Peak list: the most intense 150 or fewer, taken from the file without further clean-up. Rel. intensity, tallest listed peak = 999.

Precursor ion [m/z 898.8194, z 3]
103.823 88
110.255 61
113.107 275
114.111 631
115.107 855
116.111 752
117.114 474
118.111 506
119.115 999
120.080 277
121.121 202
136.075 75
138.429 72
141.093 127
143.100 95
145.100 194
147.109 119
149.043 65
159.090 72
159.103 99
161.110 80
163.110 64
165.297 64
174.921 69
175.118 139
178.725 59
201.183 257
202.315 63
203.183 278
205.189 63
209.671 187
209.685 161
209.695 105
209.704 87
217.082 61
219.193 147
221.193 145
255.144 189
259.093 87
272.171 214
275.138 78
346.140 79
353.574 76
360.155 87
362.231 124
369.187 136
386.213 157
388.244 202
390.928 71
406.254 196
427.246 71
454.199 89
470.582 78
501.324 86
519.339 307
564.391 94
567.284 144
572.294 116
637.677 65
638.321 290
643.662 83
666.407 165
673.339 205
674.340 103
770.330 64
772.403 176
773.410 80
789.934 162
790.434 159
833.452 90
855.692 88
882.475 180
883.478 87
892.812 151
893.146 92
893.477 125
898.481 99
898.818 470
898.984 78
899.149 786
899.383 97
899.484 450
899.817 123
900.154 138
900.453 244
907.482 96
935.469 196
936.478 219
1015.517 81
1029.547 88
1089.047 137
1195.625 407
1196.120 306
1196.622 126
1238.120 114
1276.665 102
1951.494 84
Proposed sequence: (+304.21)-TLFSEFSPNK(+304.21)YVTWNPR, high
Modified residues: an iTRAQ 8-plex tag on the N-terminus and an iTRAQ 8-plex tag on K10 | Formula: C112[13C]14H188N30[15N]2O33 | Share of listed intensity explained: 63% | Cleavages seen: 13 of 16 | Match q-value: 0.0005
Fragment annotation: 113.107 reporter, 114.111 reporter, 115.107 reporter, 116.111 reporter, 117.114 reporter, 118.111 reporter, 119.115 reporter, 121.121 reporter, 136.075 imm. Y, 159.090 imm. W, 175.118 y1, 255.144 y2-NH3, 272.171 y2, 369.187 y3-NH3, 386.213 y3, 406.254 b1, 501.324 b2-H2O, 519.339 b2, 572.294 y4, 666.407 b3, 673.339 y5, 674.340 y5 M+1, 772.403 y6, 773.410 y6 M+1, 789.934 y10²⁺, 790.434 y10²⁺ M+1, 833.452 y11²⁺, 882.475 b5, 883.478 b5 M+1, 892.812 parent-H2O³⁺, 893.146 parent-H2O³⁺ M+1, 893.477 parent-H2O³⁺ M+2, 898.818 parent³⁺, 899.149 parent³⁺ M+1, 899.484 parent³⁺ M+2, 899.817 parent³⁺ M+3, 935.469 y7, 936.478 y7 M+1, 1029.547 b6, 1195.625 b8-H2O, 1196.622 b8-H2O M+1

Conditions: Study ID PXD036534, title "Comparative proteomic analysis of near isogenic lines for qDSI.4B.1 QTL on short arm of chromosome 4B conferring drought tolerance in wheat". Biological source: Triticum aestivum. Experimental condition: strain: near-isogenic line pair qDSI.4B.1-8; material: flag leaf; time: 7 days after anthesis; fraction: 8. Digestion: trypsin. The experiment used Q Exactive HF as its mass spectrometer.